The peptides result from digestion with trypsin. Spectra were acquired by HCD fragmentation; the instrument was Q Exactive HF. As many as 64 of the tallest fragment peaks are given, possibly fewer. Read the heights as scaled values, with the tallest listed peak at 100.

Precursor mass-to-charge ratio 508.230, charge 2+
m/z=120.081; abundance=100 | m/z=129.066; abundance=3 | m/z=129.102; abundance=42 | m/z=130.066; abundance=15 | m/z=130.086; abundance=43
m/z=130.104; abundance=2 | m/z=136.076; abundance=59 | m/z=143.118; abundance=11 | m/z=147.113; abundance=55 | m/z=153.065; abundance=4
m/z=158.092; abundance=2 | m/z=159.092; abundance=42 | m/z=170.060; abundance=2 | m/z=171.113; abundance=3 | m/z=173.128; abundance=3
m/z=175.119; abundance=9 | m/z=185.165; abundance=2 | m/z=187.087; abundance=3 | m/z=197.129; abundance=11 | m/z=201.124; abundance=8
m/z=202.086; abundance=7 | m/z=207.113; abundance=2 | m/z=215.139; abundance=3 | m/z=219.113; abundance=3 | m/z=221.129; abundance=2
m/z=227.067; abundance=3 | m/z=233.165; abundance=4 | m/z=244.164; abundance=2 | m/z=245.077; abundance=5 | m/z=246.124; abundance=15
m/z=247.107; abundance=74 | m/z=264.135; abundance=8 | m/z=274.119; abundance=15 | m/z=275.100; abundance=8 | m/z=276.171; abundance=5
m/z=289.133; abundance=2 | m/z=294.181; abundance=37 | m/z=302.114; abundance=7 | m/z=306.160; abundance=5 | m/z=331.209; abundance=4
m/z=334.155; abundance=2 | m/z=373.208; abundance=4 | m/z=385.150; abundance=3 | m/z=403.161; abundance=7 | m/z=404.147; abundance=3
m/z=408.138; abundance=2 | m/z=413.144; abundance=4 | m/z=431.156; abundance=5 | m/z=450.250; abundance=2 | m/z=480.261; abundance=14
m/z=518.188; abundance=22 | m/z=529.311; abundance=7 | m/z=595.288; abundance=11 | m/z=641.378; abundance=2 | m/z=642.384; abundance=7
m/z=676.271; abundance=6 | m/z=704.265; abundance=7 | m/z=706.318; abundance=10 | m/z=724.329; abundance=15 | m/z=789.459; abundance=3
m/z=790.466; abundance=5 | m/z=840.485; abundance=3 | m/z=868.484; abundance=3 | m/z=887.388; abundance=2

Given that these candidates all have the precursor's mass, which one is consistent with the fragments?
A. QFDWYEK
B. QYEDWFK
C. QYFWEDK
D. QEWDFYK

Choice B (QYEDWFK).

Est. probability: 99%
What each peak is:
120.081,immonium F
129.102,y1-H2O
130.086,y1-NH3
130.104,y1-H2O isotope
136.076,immonium Y
147.113,y1
159.092,immonium W
227.067,ED-H2O internal
245.077,ED internal
264.135,a2
274.119,b2-H2O
275.100,b2-NH3
276.171,y2-H2O
294.181,y2
302.114,DW internal
306.160,WF-CO internal
334.155,WF internal
403.161,b3-H2O
404.147,b3-NH3
408.138,YED internal
413.144,EDW-H2O internal
431.156,EDW internal
480.261,y3
518.188,b4-H2O
595.288,y4
704.265,b5-H2O
706.318,y5-H2O
724.329,y5
887.388,y6